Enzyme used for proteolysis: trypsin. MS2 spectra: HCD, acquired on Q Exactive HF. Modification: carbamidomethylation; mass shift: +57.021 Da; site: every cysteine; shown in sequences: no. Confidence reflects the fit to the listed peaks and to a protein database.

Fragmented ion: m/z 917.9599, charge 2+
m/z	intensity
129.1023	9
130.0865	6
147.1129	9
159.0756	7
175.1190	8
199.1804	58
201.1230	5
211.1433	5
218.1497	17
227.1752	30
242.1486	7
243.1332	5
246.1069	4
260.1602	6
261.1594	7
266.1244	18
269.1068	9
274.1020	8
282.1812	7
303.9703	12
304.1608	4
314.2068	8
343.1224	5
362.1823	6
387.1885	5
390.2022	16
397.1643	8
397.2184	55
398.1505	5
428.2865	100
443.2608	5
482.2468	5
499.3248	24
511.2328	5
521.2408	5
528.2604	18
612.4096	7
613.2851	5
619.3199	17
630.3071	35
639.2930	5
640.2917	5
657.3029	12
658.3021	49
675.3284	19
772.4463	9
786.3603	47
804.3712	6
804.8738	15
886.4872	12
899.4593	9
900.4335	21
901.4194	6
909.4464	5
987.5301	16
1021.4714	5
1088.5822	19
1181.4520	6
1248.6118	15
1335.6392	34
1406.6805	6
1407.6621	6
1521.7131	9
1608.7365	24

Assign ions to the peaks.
{"y1-H2O": 129.1023, "y1-NH3": 130.0865, "y1": 147.1129, "internal-AS": 159.0756, "a2": 199.1804, "y2-NH3": 201.1230, "internal-PL": 211.1433, "y2": 218.1497, "b2": 227.1752, "internal-SN[Deamidated]A": 274.1020, "internal-LAP": 282.1812, "b3": 314.2068, "internal-ISN[Deamidated]A": 387.1885, "y4": 428.2865, "y5": 499.3248, "y6": 612.4096, "y7": 772.4463, "y15 2+": 804.8738, "y8": 886.4872, "precursor-NH3 2+": 909.4464, "y9": 987.5301, "y10": 1088.5822, "y11": 1248.6118, "y12": 1335.6392, "y13": 1406.6805, "y14": 1521.7131, "y15": 1608.7365}

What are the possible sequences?
IISN[Deamidated]ASCTTNCLAPLAK
Estimated confidence: 98%

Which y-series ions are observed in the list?
y1, y2, y4, y5, y6, y7, y8, y9, y10, y11, y12, y13, y14 and y15.